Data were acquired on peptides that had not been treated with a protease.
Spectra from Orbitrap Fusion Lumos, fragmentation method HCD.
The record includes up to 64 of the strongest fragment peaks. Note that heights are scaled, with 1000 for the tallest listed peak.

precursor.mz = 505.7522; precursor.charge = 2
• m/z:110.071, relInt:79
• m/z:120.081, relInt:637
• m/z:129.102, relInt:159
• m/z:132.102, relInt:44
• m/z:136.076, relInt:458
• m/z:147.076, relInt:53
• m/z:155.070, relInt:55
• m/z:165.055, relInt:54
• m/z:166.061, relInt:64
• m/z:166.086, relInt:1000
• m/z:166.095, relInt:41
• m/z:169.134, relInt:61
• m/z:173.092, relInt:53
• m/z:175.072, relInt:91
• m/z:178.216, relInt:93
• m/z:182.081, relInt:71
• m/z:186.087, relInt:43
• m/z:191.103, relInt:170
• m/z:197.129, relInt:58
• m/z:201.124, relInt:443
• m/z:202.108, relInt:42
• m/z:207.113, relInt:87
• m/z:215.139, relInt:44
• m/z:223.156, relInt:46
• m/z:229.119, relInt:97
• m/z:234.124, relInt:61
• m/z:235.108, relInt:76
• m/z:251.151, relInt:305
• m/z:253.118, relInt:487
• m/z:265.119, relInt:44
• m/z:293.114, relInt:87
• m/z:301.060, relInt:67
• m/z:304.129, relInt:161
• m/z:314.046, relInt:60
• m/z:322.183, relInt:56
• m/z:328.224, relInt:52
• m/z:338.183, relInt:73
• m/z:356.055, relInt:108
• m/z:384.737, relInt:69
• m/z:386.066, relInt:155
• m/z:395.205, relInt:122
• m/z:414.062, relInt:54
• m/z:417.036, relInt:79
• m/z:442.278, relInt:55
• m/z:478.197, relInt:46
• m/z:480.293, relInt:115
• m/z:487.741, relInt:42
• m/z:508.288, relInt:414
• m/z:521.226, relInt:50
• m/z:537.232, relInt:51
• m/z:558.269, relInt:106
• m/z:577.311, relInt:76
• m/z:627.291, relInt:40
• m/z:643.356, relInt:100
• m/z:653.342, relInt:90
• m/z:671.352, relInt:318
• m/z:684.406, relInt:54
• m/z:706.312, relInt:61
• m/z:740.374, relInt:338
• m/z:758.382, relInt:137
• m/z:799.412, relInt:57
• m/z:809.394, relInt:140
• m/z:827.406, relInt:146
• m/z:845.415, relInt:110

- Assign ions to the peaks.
  166.086	y1
253.118	y2
251.151	b2
338.183	b3
395.205	b4
508.288	b5
671.352	b6
758.382	b7
845.415	b8
235.108	y2-H2O
653.342	b6-H2O
740.374	b7-H2O
827.406	b8-H2O
223.156	a2
480.293	a5
643.356	a6
147.076	int. SS-CO
175.072	int. SS
110.071	imm. H
120.081	imm. F
136.076	imm. Y

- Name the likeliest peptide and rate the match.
  IHSGLYSSF
P(correct): 99%
Other contenders: none found